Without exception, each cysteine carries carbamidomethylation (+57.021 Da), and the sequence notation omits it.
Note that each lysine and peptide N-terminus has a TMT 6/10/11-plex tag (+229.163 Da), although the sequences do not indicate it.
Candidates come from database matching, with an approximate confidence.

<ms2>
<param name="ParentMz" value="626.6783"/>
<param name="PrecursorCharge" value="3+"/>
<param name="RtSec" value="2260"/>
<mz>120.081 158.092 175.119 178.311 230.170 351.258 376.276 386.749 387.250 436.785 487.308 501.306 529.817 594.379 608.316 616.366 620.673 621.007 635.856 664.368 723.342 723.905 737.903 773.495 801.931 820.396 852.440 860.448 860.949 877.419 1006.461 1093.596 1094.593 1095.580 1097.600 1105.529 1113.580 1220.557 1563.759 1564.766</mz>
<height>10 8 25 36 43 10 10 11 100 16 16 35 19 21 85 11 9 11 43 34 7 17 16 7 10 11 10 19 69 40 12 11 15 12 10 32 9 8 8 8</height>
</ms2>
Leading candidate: AKDVEGPDGFQTR
Match confidence: 99%
Elemental formula: C76[13C]8H134N20[15N]2O26
Precursor mass error: +4.4 ppm
Intensity explained: 66%
Bonds covered: 11 of 12
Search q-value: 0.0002
Protein match: Aquaporin PIP2-3 (PIP2-3, P30302)
Protein's organism: Arabidopsis thaliana
Order not fixed by the main ion series: A1-K2
Annotation: b3++ at 387.250, y5+ at 608.316, whole tag at 230.170, b8++ at 635.856, y8+ at 877.419, b5++ at 501.306, b9++ at 664.368, y10+ at 1105.529, y1+ at 175.119, b6++ at 529.817, b4++ at 436.785, b10++ at 737.903, y9+ at 1006.461, precursor-NH3+++ at 621.007, y7+ at 820.396, b11++ at 801.931, imm. F at 120.081, precursor-H2O+++ at 620.673, y11+ at 1220.557, y1-NH3+ at 158.092, y6+ at 723.342, b3+ at 773.495

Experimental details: organism=Arabidopsis thaliana. Sample conditions: strain: Col-4; material: seedlings; genotype: wild type; medium: half-strength Murashige and Skoog, 1% sucrose, agar; fraction: 5. The proteins underwent trypsin digestion. The mass spectrometer used was Orbitrap Fusion Lumos, with HCD as the fragmentation method.